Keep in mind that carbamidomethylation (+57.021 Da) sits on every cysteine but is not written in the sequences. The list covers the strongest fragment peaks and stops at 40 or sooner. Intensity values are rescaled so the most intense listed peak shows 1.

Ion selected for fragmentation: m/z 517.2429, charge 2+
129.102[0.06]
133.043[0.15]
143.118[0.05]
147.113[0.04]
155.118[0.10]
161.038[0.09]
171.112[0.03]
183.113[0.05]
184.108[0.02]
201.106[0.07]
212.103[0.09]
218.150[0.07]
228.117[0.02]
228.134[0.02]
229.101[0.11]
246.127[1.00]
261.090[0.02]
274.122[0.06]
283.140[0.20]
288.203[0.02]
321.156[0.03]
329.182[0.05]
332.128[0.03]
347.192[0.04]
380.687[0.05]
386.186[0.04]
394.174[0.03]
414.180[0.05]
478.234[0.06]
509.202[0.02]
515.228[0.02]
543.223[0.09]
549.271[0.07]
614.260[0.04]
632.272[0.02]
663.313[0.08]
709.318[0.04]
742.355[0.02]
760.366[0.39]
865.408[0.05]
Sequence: CLPNAMEAK (99%)
Calculated mass: 1032.4732 Da
Error: -1.9 ppm
Explained intensity: 77%
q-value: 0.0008
Stretches of unproven order: C1-L2
Identified fragments: {"129.102": "y1-H2O", "133.043": "a1", "147.113": "y1", "184.108": "int(PN-CO)", "212.103": "int(PN)", "218.150": "y2", "246.127": "a2", "261.090": "int(ME)", "274.122": "b2", "283.140": "int(PNA)", "329.182": "y3-H2O", "332.128": "int(AME)", "347.192": "y3", "380.687": "y7 2+", "414.180": "int(PNAM)", "478.234": "y4", "543.223": "int(PNAME)", "549.271": "y5", "614.260": "int(PNAMEA)", "663.313": "y6", "742.355": "y7-H2O", "760.366": "y7"}

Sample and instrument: The protease here was trypsin. The peptides were measured on Q Exactive.